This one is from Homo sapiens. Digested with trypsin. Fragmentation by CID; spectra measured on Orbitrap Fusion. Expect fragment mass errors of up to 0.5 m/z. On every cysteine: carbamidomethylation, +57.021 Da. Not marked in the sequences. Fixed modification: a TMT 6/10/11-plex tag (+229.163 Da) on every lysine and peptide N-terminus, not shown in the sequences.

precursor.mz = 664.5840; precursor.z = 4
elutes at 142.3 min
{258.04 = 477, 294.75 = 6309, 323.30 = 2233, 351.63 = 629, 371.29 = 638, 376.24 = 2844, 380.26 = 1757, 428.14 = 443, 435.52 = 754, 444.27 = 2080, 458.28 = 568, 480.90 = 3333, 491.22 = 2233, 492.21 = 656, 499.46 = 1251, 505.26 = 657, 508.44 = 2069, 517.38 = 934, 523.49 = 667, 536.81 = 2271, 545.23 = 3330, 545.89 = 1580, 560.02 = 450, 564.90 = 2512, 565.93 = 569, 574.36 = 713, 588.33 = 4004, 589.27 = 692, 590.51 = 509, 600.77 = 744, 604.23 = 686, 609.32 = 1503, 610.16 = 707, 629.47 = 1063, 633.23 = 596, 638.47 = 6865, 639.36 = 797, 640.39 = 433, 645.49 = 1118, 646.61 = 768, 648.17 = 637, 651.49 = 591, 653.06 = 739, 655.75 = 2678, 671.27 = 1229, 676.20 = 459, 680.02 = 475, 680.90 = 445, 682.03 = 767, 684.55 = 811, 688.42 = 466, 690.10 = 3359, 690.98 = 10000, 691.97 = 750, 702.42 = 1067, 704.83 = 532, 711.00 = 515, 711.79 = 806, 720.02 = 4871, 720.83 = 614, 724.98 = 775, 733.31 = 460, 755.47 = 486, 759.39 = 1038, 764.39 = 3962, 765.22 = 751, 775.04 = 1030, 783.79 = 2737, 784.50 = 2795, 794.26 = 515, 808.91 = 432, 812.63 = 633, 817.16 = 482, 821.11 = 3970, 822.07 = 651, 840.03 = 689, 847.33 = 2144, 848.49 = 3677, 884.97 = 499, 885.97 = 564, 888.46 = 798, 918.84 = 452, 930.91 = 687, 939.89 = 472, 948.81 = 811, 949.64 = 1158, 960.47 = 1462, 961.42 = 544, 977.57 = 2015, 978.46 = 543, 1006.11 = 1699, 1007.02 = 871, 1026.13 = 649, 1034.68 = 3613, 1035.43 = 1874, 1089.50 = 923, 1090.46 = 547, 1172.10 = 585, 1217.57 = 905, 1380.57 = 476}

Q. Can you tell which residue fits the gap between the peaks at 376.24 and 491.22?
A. A difference of 114.98 is observed; it matches aspartate (D), residue mass 115.03.

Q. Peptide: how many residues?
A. Number of residues: 19.

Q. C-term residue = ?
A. K = lysine.

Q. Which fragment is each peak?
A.
294.75  y3^2+
323.30  y4^2+
376.24  y1
380.26  y6^2+
444.27  y7^2+
458.28  b2
480.90  b6^2+
491.22  y2
492.21  y2 13C
508.44  y8^2+
545.23  b7^2+
564.90  y9^2+
588.33  y3
589.27  y3 13C
609.32  b8^2+
629.47  y10-H2O^2+
638.47  y10^2+
645.49  y4
690.98  b9^2+
702.42  y5
720.02  y11^2+
733.31  b4
759.39  y6
764.39  b10^2+
775.04  y12-H2O^2+
783.79  y12^2+
821.11  b11^2+
847.33  b5
848.49  y13^2+
884.97  b12^2+
948.81  b13^2+
960.47  b6
961.42  b6 13C
977.57  b14^2+
1006.11  b15^2+
1034.68  b16^2+
1089.50  b7
1090.46  b7 13C
1217.57  b8
1380.57  b9

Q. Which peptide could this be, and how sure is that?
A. IDCDNLEQYFIQQGGGPDK
Conf.: 99%